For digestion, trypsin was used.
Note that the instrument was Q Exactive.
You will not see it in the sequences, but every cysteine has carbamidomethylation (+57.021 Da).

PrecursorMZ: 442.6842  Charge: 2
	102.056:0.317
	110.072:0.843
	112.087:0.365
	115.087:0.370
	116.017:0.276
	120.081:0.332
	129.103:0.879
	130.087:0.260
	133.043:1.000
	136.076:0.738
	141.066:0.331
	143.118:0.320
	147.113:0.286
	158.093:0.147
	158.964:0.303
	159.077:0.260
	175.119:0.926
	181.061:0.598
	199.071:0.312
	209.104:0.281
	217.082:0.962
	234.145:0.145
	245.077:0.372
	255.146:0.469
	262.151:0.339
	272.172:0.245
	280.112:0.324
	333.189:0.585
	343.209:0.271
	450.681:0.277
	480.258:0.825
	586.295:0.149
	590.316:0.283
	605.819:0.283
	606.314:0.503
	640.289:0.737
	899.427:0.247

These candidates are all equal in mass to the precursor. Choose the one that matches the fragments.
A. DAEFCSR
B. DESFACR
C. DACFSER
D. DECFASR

Option D, DECFASR. Looking at matched b and y ions, we get 2 for A, 3 for B, 1 for C and 6 for D.

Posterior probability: 99%
Peak identities: 102.06 (imm E), 112.09 (imm R-NH3), 120.08 (imm F), 133.04 (imm C(cam)), 158.09 (y1-NH3), 175.12 (y1), 217.08 (a2), 245.08 (b2), 262.15 (y2), 333.19 (y3), 480.26 (y4), 640.29 (y5)